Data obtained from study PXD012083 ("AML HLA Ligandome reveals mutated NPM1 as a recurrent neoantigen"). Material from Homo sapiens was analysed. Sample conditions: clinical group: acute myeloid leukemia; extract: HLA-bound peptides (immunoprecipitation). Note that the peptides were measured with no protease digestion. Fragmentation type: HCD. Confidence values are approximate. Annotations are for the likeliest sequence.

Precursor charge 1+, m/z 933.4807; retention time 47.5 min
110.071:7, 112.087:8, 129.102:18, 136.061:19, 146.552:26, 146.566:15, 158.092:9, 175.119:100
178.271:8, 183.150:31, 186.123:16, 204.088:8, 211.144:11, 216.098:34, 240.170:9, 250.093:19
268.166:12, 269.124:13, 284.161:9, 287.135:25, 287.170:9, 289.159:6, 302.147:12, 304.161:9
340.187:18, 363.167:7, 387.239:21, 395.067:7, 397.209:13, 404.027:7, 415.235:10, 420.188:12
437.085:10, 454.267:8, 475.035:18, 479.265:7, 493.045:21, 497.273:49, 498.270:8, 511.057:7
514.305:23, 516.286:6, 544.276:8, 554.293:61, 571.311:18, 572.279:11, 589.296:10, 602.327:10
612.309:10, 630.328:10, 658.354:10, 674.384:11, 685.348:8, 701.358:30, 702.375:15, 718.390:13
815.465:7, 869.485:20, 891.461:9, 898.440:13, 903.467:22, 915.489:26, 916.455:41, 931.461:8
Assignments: 175.119 y1; 304.161 y2; 514.305 y4; 571.311 y5; 718.390 y6; 216.098 b2; 363.167 b3; 420.188 b4; 630.328 b6; 497.273 y4-NH3; 554.293 y5-NH3; 701.358 y6-NH3; 612.309 b6-H2O; 602.327 a6; 916.455 precursor-NH3; 268.166 internal GPI; 340.187 internal PIE; 397.209 internal GPIE; 415.235 internal FGPI; 112.087 immonium R-NH3
ID: SQFGPIER, 0.99
Modified residues: none | Chemical formula: C41H64N12O13 | Monoisotopic mass: 932.4716 Da | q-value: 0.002 | Neutral mass: 932.473 Da | Order taken from the database: S1-Q2, P5-I6